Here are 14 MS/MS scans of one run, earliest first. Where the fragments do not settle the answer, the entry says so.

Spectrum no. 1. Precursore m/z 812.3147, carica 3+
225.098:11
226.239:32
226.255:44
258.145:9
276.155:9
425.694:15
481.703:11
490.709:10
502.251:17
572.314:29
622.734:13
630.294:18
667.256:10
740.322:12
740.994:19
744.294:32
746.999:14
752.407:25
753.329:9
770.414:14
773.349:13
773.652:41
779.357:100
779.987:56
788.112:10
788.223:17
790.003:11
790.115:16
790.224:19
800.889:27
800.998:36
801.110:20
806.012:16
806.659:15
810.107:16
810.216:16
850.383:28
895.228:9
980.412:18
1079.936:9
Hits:
1. HSHHHS[Phospho]SSTPSAAT[Phospho]PT[Phospho]PTAGAR (0.20)
2. HSHHHSS[Phospho]STPSAAT[Phospho]PT[Phospho]PTAGAR (0.15)
3. HSHHHSSST[Phospho]PSAAT[Phospho]PT[Phospho]PTAGAR (0.15)
4. HSHHHSSS[Phospho]TPSAAT[Phospho]PT[Phospho]PTAGAR (0.10)
The peaks do not settle the modification site.
Ion assignments under the best match:
225.098:11 "b_2"
226.239:32 "none"
226.255:44 "none"
258.145:9 "none"
276.155:9 "none"
425.694:15 "y_8^2"
481.703:11 "none"
490.709:10 "b_9-98^2"
502.251:17 "none"
572.314:29 "y_6"
622.734:13 "b_11-18^2"
630.294:18 "y_13-98^2"
667.256:10 "b_12^2"
740.322:12 "none"
740.994:19 "none"
744.294:32 "b_14-98^2"
746.999:14 "none"
752.407:25 "y_8-98"
753.329:9 "y_7"
770.414:14 "none"
773.349:13 "none"
773.652:41 "none"
779.357:100 "none"
779.987:56 "none"
788.112:10 "none"
788.223:17 "none"
790.003:11 "none"
790.115:16 "none"
790.224:19 "none"
800.889:27 "none"
800.998:36 "none"
801.110:20 "none"
806.012:16 "none"
806.659:15 "none"
810.107:16 "none"
810.216:16 "none"
850.383:28 "y_8"
895.228:9 "none"
980.412:18 "b_9-98"
1079.936:9 "none"

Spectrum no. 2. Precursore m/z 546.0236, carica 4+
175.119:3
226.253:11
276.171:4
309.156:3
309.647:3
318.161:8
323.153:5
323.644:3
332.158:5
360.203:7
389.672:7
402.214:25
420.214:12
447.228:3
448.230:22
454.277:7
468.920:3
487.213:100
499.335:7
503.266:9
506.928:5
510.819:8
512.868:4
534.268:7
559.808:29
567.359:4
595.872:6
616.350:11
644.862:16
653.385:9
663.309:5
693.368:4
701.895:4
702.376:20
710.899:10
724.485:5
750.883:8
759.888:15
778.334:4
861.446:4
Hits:
1. FKGNSEDN[Deamidated]GLINS[Phospho]PKPVRK (0.90)
Modifications: deamidation on N8 and phosphorylation on S13
Backbone bonds with an ion: 10 of 18
Ion assignments:
175.119:3 "none"
226.253:11 "none"
276.171:4 "b_2"
309.156:3 "none"
309.647:3 "none"
318.161:8 "none"
323.153:5 "b_6-18^2"
323.644:3 "b_6-17^2"
332.158:5 "b_6^2"
360.203:7 "none"
389.672:7 "b_7^2"
402.214:25 "none"
420.214:12 "none"
447.228:3 "none"
448.230:22 "none"
454.277:7 "y_8-98^2"
468.920:3 "none"
487.213:100 "none"
499.335:7 "y_4"
503.266:9 "y_8^2"
506.928:5 "y_13^3"
510.819:8 "y_9-98^2"
512.868:4 "none"
534.268:7 "b_5"
559.808:29 "y_9^2"
567.359:4 "y_10-98^2"
595.872:6 "y_11-98^2"
616.350:11 "y_10^2"
644.862:16 "y_11^2"
653.385:9 "y_12-98^2"
663.309:5 "b_6"
693.368:4 "y_12-18^2"
701.895:4 "none"
702.376:20 "y_12^2"
710.899:10 "y_13-98^2"
724.485:5 "y_6"
750.883:8 "y_13-18^2"
759.888:15 "y_13^2"
778.334:4 "b_7"
861.446:4 "none"

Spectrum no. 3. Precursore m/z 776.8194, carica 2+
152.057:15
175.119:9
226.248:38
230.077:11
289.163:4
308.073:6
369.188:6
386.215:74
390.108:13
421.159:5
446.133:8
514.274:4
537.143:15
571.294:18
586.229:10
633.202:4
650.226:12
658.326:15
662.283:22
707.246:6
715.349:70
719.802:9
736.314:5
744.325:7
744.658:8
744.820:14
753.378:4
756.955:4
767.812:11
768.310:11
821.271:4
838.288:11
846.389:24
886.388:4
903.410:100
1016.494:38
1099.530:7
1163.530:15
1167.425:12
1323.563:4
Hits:
1. NN[Deamidated]C[Carbamidomethyl]M[Oxidation]LGMGSGQPNR (0.60)
2. N[Deamidated]NC[Carbamidomethyl]M[Oxidation]LGMGSGQPNR (0.40)
The peaks do not settle the modification site.
Ion assignments under the best match:
152.057:15 "none"
175.119:9 "y_1"
226.248:38 "none"
230.077:11 "b_2"
289.163:4 "y_2"
308.073:6 "internal-C[Carbamidomethyl]M[Oxidation]"
369.188:6 "y_3-17"
386.215:74 "y_3"
390.108:13 "b_3"
421.159:5 "internal-C[Carbamidomethyl]M[Oxidation]L"
446.133:8 "none"
514.274:4 "y_4"
537.143:15 "b_4"
571.294:18 "y_5"
586.229:10 "b_5-64"
633.202:4 "b_5-17"
650.226:12 "b_5"
658.326:15 "y_6"
662.283:22 "y_12^2"
707.246:6 "b_6"
715.349:70 "y_7"
719.802:9 "y_13^2"
736.314:5 "none"
744.325:7 "none"
744.658:8 "none"
744.820:14 "parent-64^2"
753.378:4 "none"
756.955:4 "none"
767.812:11 "parent-18^2"
768.310:11 "parent-17^2"
821.271:4 "none"
838.288:11 "b_7"
846.389:24 "y_8"
886.388:4 "y_9-17"
903.410:100 "y_9"
1016.494:38 "y_10"
1099.530:7 "y_11-64"
1163.530:15 "y_11"
1167.425:12 "b_11"
1323.563:4 "y_12"

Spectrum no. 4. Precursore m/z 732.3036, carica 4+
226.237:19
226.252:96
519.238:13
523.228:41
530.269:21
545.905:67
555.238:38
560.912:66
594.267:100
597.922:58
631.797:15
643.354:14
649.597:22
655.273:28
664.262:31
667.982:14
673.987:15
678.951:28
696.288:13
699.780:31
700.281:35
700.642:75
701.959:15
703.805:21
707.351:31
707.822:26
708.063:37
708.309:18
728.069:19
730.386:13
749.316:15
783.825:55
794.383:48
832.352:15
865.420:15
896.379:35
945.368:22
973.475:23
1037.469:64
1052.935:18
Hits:
1. STNHDREDQEDAVS[Phospho]PQN[Deamidated]GASIANSM[Oxidation]R (0.90)
Modifications: phosphorylation on S14, deamidation on N17 and oxidation on M25
Backbone bonds with an ion: 10 of 25
Ion assignments:
226.237:19 "none"
226.252:96 "none"
519.238:13 "y_10^2"
523.228:41 "y_4"
530.269:21 "y_5-64"
545.905:67 "none"
555.238:38 "none"
560.912:66 "none"
594.267:100 "y_5"
597.922:58 "none"
631.797:15 "y_12^2"
643.354:14 "y_6-64"
649.597:22 "none"
655.273:28 "none"
664.262:31 "b_11^2"
667.982:14 "none"
673.987:15 "none"
678.951:28 "none"
696.288:13 "none"
699.780:31 "b_12^2"
700.281:35 "b_12^2+i"
700.642:75 "none"
701.959:15 "none"
703.805:21 "none"
707.351:31 "y_6"
707.822:26 "none"
708.063:37 "none"
708.309:18 "none"
728.069:19 "none"
730.386:13 "y_7-64"
749.316:15 "b_13^2"
783.825:55 "b_14-98^2"
794.383:48 "y_7"
832.352:15 "b_15-98^2"
865.420:15 "y_8"
896.379:35 "b_16-98^2"
945.368:22 "b_16^2"
973.475:23 "y_10-64"
1037.469:64 "y_10"
1052.935:18 "none"

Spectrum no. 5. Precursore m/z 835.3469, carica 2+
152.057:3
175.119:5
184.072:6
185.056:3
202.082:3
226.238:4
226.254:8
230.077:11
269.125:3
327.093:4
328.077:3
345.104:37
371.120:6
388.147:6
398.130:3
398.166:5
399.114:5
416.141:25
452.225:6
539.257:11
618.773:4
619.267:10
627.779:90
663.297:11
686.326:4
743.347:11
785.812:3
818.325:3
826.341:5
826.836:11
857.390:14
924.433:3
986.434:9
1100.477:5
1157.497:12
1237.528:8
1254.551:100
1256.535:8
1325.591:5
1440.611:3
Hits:
1. NN[Deamidated]DAPGNENGFSGGYR (0.80)
2. N[Deamidated]NDAPGNENGFSGGYR (0.20)
The peaks do not settle the modification site.
Species: Arabidopsis thaliana
Ion assignments under the best match:
152.057:3 "none"
175.119:5 "y_1"
184.072:6 "none"
185.056:3 "none"
202.082:3 "a_2"
226.238:4 "none"
226.254:8 "none"
230.077:11 "b_2"
269.125:3 "internal-PGN"
327.093:4 "b_3-18"
328.077:3 "b_3-17"
345.104:37 "b_3"
371.120:6 "none"
388.147:6 "a_4"
398.130:3 "b_4-18"
398.166:5 "internal-PGNE"
399.114:5 "b_4-17"
416.141:25 "b_4"
452.225:6 "y_4"
539.257:11 "y_5"
618.773:4 "y_12-18^2"
619.267:10 "y_12-17^2"
627.779:90 "y_12^2"
663.297:11 "y_13^2"
686.326:4 "y_6"
743.347:11 "y_7"
785.812:3 "none"
818.325:3 "none"
826.341:5 "parent-18^2"
826.836:11 "parent-17^2"
857.390:14 "y_8"
924.433:3 "none"
986.434:9 "y_9"
1100.477:5 "y_10"
1157.497:12 "y_11"
1237.528:8 "y_12-17"
1254.551:100 "y_12"
1256.535:8 "none"
1325.591:5 "y_13"
1440.611:3 "y_14"

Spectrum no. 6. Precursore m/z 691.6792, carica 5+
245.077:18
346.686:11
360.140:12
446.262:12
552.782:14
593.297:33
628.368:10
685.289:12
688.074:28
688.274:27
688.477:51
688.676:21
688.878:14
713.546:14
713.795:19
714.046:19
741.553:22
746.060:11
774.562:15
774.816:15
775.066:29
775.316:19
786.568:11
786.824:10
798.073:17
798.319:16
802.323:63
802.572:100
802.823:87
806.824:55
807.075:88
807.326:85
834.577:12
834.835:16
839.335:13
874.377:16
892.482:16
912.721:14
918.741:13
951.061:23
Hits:
1. TEEDENDDEDHEHKDDKTS[Phospho]PDSIVM[Oxidation]VEAK with an M+1 precursor (0.55)
2. TEEDEN[Deamidated]DDEDHEHKDDKT[Phospho]SPDSIVM[Oxidation]VEAK (0.25)
3. TEEDENDDEDHEHKDDKT[Phospho]SPDSIVM[Oxidation]VEAK with an M+1 precursor (0.05)
Ion assignments under the best match:
245.077:18 "none"
346.686:11 "y_6^2"
360.140:12 "b_3"
446.262:12 "y_4"
552.782:14 "y_10^2"
593.297:33 "y_5"
628.368:10 "y_6-64"
685.289:12 "none"
688.074:28 "parent-17^5"
688.274:27 "parent-17^5+i"
688.477:51 "parent-17^5+2i"
688.676:21 "parent-17^5+3i"
688.878:14 "none"
713.546:14 "none"
713.795:19 "none"
714.046:19 "none"
741.553:22 "none"
746.060:11 "none"
774.562:15 "none"
774.816:15 "none"
775.066:29 "none"
775.316:19 "none"
786.568:11 "none"
786.824:10 "none"
798.073:17 "none"
798.319:16 "none"
802.323:63 "none"
802.572:100 "none"
802.823:87 "none"
806.824:55 "none"
807.075:88 "none"
807.326:85 "none"
834.577:12 "none"
834.835:16 "none"
839.335:13 "none"
874.377:16 "y_22^3"
892.482:16 "y_8"
912.721:14 "y_23^3"
918.741:13 "none"
951.061:23 "none"

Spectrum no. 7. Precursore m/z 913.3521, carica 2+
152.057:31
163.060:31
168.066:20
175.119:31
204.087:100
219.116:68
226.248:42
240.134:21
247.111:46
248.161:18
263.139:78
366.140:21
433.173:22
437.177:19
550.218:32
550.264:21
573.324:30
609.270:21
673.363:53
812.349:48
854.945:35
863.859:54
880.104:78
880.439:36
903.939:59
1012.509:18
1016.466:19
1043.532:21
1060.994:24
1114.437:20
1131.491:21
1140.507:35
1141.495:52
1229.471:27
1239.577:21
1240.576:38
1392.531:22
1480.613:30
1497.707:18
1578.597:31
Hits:
1. M[Oxidation]VGEYDSAENS[Phospho]LEER with an M+1 precursor (0.75)
2. M[Oxidation]VGEYDS[Phospho]AENSLEER with an M+1 precursor (0.10)
The peaks do not settle the modification site.
Ion assignments under the best match:
152.057:31 "none"
163.060:31 "none"
168.066:20 "none"
175.119:31 "y_1"
204.087:100 "none"
219.116:68 "a_2"
226.248:42 "none"
240.134:21 "b_3-64"
247.111:46 "b_2"
248.161:18 "none"
263.139:78 "none"
366.140:21 "none"
433.173:22 "b_4"
437.177:19 "none"
550.218:32 "none"
550.264:21 "none"
573.324:30 "none"
609.270:21 "none"
673.363:53 "none"
812.349:48 "none"
854.945:35 "none"
863.859:54 "parent-98^2"
880.104:78 "none"
880.439:36 "none"
903.939:59 "none"
1012.509:18 "none"
1016.466:19 "y_9-98"
1043.532:21 "none"
1060.994:24 "none"
1114.437:20 "y_9"
1131.491:21 "y_10-98"
1140.507:35 "none"
1141.495:52 "none"
1229.471:27 "y_10"
1239.577:21 "none"
1240.576:38 "none"
1392.531:22 "y_11"
1480.613:30 "y_13-98"
1497.707:18 "none"
1578.597:31 "y_13"

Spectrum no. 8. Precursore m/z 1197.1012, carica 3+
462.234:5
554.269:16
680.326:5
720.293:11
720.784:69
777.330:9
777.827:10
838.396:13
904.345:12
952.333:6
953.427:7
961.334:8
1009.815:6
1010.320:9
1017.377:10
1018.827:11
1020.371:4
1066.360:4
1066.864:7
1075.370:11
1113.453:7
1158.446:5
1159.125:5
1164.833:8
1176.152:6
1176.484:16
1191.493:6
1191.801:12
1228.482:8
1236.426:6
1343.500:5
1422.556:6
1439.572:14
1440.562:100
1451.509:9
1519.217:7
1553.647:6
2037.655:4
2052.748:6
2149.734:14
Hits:
1. DSSGEHYQNGC[Carbamidomethyl]S[Phospho]QSSDSEIPDDC[Carbamidomethyl]N[Deamidated]GTSGYEPK with an M+1 precursor (0.90)
Modifications: carbamidomethylation on C11, phosphorylation on S12, carbamidomethylation on C23 and deamidation on N24
Backbone bonds with an ion: 9 of 31
Ion assignments:
462.234:5 "none"
554.269:16 "none"
680.326:5 "y_6"
720.293:11 "none"
720.784:69 "y_13^2"
777.330:9 "y_14^2"
777.827:10 "y_14^2+i"
838.396:13 "y_8"
904.345:12 "b_8"
952.333:6 "none"
953.427:7 "y_9"
961.334:8 "none"
1009.815:6 "b_18-17^2"
1010.320:9 "b_18-17^2+i"
1017.377:10 "none"
1018.827:11 "none"
1020.371:4 "none"
1066.360:4 "b_19-17^2"
1066.864:7 "b_19-17^2+i"
1075.370:11 "none"
1113.453:7 "y_10"
1158.446:5 "none"
1159.125:5 "none"
1164.833:8 "none"
1176.152:6 "none"
1176.484:16 "none"
1191.493:6 "none"
1191.801:12 "none"
1228.482:8 "y_11"
1236.426:6 "none"
1343.500:5 "y_12"
1422.556:6 "y_13-18"
1439.572:14 "y_26-98^2"
1440.562:100 "y_13"
1451.509:9 "none"
1519.217:7 "none"
1553.647:6 "y_14"
2037.655:4 "none"
2052.748:6 "none"
2149.734:14 "none"

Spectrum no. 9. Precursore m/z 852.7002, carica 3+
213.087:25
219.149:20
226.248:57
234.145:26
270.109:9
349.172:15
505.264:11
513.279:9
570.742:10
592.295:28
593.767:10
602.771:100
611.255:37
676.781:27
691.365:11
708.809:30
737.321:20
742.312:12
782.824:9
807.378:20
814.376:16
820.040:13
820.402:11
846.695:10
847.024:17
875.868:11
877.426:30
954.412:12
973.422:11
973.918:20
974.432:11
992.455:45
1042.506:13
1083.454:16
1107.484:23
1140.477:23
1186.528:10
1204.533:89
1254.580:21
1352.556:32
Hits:
1. S[Phospho]SSLRPVM[Oxidation]EGPDPDN[Deamidated]GEVSGVDSK (0.90)
Modifications: phosphorylation on S1, oxidation on M8 and deamidation on N15
Backbone bonds with an ion: 15 of 23
Ion assignments:
213.087:25 "internal-PD"
219.149:20 "none"
226.248:57 "none"
234.145:26 "y_2"
270.109:9 "internal-GPD"
349.172:15 "y_3"
505.264:11 "y_5"
513.279:9 "b_5-98"
570.742:10 "b_10^2"
592.295:28 "y_6"
593.767:10 "y_12-18^2"
602.771:100 "y_12^2"
611.255:37 "b_5"
676.781:27 "b_12^2"
691.365:11 "y_7"
708.809:30 "y_14^2"
737.321:20 "y_15^2"
742.312:12 "none"
782.824:9 "b_14^2"
807.378:20 "b_7"
814.376:16 "none"
820.040:13 "parent-98^3"
820.402:11 "y_8"
846.695:10 "parent-18^3"
847.024:17 "parent-17^3"
875.868:11 "none"
877.426:30 "y_9"
954.412:12 "b_8"
973.422:11 "y_19^2"
973.918:20 "y_19^2+i"
974.432:11 "none"
992.455:45 "y_10"
1042.506:13 "b_10-98"
1083.454:16 "b_9"
1107.484:23 "y_11"
1140.477:23 "b_10"
1186.528:10 "y_12-18"
1204.533:89 "y_12"
1254.580:21 "b_12-98"
1352.556:32 "b_12"

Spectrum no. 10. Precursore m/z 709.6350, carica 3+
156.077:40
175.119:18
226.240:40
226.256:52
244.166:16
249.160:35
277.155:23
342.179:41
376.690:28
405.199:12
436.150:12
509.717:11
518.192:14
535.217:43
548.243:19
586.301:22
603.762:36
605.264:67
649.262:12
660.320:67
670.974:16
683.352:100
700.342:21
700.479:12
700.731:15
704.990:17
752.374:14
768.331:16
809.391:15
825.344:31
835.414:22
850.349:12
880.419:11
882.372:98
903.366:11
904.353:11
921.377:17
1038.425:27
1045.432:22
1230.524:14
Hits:
1. SSM[Oxidation]NVNTGGGPASTS[Phospho]PPYGIH (0.90)
Modifications: oxidation on M3 and phosphorylation on S15
Backbone bonds with an ion: 9 of 20
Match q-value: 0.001
Ion assignments:
156.077:40 "y_1"
175.119:18 "none"
226.240:40 "none"
226.256:52 "none"
244.166:16 "none"
249.160:35 "none"
277.155:23 "none"
342.179:41 "y_6^2"
376.690:28 "y_7-98^2"
405.199:12 "none"
436.150:12 "b_4"
509.717:11 "none"
518.192:14 "b_5-17"
535.217:43 "b_5"
548.243:19 "none"
586.301:22 "y_5"
603.762:36 "y_11^2"
605.264:67 "none"
649.262:12 "b_6"
660.320:67 "none"
670.974:16 "none"
683.352:100 "y_6"
700.342:21 "none"
700.479:12 "none"
700.731:15 "none"
704.990:17 "none"
752.374:14 "y_7-98"
768.331:16 "none"
809.391:15 "none"
825.344:31 "none"
835.414:22 "none"
850.349:12 "y_7"
880.419:11 "none"
882.372:98 "none"
903.366:11 "b_10-18"
904.353:11 "b_10-17"
921.377:17 "b_10"
1038.425:27 "y_9"
1045.432:22 "none"
1230.524:14 "none"

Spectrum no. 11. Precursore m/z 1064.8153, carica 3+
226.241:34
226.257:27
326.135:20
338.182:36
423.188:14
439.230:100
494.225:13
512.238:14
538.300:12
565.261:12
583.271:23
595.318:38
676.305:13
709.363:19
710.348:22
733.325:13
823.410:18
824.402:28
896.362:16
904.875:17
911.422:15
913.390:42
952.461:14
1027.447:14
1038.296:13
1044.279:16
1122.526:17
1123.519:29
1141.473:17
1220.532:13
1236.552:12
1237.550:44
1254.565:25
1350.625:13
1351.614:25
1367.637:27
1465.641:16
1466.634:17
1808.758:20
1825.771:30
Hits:
1. EVDPAANDTNNLISGSENNNGNQNN[Deamidated]GVTYR (0.65)
2. EVDPAANDTNNLISGSENNN[Deamidated]GNQNNGVTYR (0.20)
3. EVDPAANDTNNLISGSENNNGNQN[Deamidated]NGVTYR (0.10)
The peaks do not settle the modification site.
Ion assignments under the best match:
226.241:34 "none"
226.257:27 "none"
326.135:20 "b_3-18"
338.182:36 "y_2"
423.188:14 "b_4-18"
439.230:100 "y_3"
494.225:13 "b_5-18"
512.238:14 "b_5"
538.300:12 "y_4"
565.261:12 "b_6-18"
583.271:23 "b_6"
595.318:38 "y_5"
676.305:13 "y_12^2"
709.363:19 "none"
710.348:22 "y_6"
733.325:13 "y_13^2"
823.410:18 "none"
824.402:28 "y_7"
896.362:16 "b_9-17"
904.875:17 "y_17-17^2"
911.422:15 "none"
913.390:42 "b_9"
952.461:14 "y_8"
1027.447:14 "b_10"
1038.296:13 "none"
1044.279:16 "none"
1122.526:17 "none"
1123.519:29 "y_10"
1141.473:17 "b_11"
1220.532:13 "y_11-17"
1236.552:12 "b_12-18"
1237.550:44 "y_11"
1254.565:25 "b_12"
1350.625:13 "b_13-17"
1351.614:25 "y_12"
1367.637:27 "b_13"
1465.641:16 "y_13"
1466.634:17 "y_13+i"
1808.758:20 "y_17-17"
1825.771:30 "y_17"

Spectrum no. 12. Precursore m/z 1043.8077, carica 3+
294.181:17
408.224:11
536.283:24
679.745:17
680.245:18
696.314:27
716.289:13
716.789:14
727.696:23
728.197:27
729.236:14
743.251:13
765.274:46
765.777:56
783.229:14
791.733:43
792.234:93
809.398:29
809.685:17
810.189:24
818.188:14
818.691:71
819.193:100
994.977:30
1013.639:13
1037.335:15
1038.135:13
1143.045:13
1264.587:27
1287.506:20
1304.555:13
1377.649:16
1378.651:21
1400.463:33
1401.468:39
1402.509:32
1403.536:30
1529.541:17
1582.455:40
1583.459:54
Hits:
1. N[Deamidated]GDNTVNETVSEDQTATDGEPLHDVETIK (0.35)
2. NGDN[Deamidated]TVNETVSEDQTATDGEPLHDVETIK (0.15)
The peaks do not settle the modification site.
Ion assignments under the best match:
294.181:17 "none"
408.224:11 "none"
536.283:24 "none"
679.745:17 "none"
680.245:18 "none"
696.314:27 "none"
716.289:13 "b_7"
716.789:14 "none"
727.696:23 "none"
728.197:27 "none"
729.236:14 "none"
743.251:13 "none"
765.274:46 "none"
765.777:56 "none"
783.229:14 "none"
791.733:43 "none"
792.234:93 "none"
809.398:29 "none"
809.685:17 "none"
810.189:24 "none"
818.188:14 "none"
818.691:71 "none"
819.193:100 "none"
994.977:30 "none"
1013.639:13 "none"
1037.335:15 "none"
1038.135:13 "parent-17^3"
1143.045:13 "y_21^2"
1264.587:27 "y_23^2"
1287.506:20 "none"
1304.555:13 "none"
1377.649:16 "none"
1378.651:21 "none"
1400.463:33 "none"
1401.468:39 "none"
1402.509:32 "none"
1403.536:30 "none"
1529.541:17 "none"
1582.455:40 "none"
1583.459:54 "none"

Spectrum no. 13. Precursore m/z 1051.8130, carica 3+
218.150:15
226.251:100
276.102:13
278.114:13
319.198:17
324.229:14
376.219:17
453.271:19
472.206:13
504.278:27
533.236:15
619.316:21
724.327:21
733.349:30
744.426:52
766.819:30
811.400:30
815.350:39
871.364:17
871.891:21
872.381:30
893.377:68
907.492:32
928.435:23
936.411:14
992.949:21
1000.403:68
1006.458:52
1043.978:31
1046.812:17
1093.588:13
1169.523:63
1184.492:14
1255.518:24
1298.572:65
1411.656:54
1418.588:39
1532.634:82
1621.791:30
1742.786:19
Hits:
1. HQDTLEM[Oxidation]EPSAYNPIIEYLC[Carbamidomethyl]NN[Deamidated]GQTAK (0.95)
Modifications: oxidation on M7, carbamidomethylation on C20 and deamidation on N22
Backbone bonds with an ion: 17 of 26
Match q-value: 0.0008
Ion assignments:
218.150:15 "y_2"
226.251:100 "none"
276.102:13 "none"
278.114:13 "internal-YN"
319.198:17 "y_3"
324.229:14 "internal-PII"
376.219:17 "none"
453.271:19 "internal-PIIE"
472.206:13 "none"
504.278:27 "y_5"
533.236:15 "internal-PSAYN"
619.316:21 "none"
724.327:21 "b_6"
733.349:30 "y_7"
744.426:52 "none"
766.819:30 "b_13^2"
811.400:30 "y_14^2"
815.350:39 "b_14^2"
871.364:17 "b_7"
871.891:21 "b_15^2"
872.381:30 "none"
893.377:68 "y_8"
907.492:32 "none"
928.435:23 "b_16^2"
936.411:14 "b_8-64"
992.949:21 "b_17^2"
1000.403:68 "b_8"
1006.458:52 "y_9"
1043.978:31 "none"
1046.812:17 "none"
1093.588:13 "none"
1169.523:63 "y_10"
1184.492:14 "b_10"
1255.518:24 "b_11"
1298.572:65 "y_11"
1411.656:54 "y_12"
1418.588:39 "b_12"
1532.634:82 "b_13"
1621.791:30 "y_14"
1742.786:19 "b_15"

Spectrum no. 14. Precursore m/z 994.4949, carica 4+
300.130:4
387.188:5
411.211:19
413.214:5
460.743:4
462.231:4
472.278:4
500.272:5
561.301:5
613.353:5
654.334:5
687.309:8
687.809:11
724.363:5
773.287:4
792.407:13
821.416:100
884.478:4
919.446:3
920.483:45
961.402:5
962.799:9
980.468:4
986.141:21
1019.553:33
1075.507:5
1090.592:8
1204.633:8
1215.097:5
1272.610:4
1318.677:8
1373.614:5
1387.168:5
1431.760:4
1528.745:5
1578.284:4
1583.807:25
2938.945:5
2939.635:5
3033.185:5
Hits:
1. LGSEILN[Deamidated]GVLY[Phospho]HSAQPGPSSSPTAVLNNAVVPYVETGR (0.80)
Ion assignments:
300.130:4 "internal-NNA"
387.188:5 "b_4"
411.211:19 "y_7^2"
413.214:5 "internal-LNNA"
460.743:4 "y_8^2"
462.231:4 "y_4"
472.278:4 "a_5"
500.272:5 "b_5"
561.301:5 "y_5"
613.353:5 "b_6"
654.334:5 "none"
687.309:8 "none"
687.809:11 "none"
724.363:5 "y_6"
773.287:4 "none"
792.407:13 "none"
821.416:100 "y_7"
884.478:4 "b_9"
919.446:3 "none"
920.483:45 "y_8"
961.402:5 "none"
962.799:9 "none"
980.468:4 "none"
986.141:21 "none"
1019.553:33 "y_9"
1075.507:5 "none"
1090.592:8 "y_10"
1204.633:8 "y_11"
1215.097:5 "none"
1272.610:4 "b_25^2"
1318.677:8 "y_12"
1373.614:5 "none"
1387.168:5 "none"
1431.760:4 "y_13"
1528.745:5 "none"
1578.284:4 "none"
1583.807:25 "none"
2938.945:5 "none"
2939.635:5 "none"
3033.185:5 "none"

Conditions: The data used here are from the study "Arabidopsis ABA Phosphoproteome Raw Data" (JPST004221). This one is from Arabidopsis thaliana. Digestion: trypsin. Note that the data were acquired on Q Exactive with HCD fragmentation.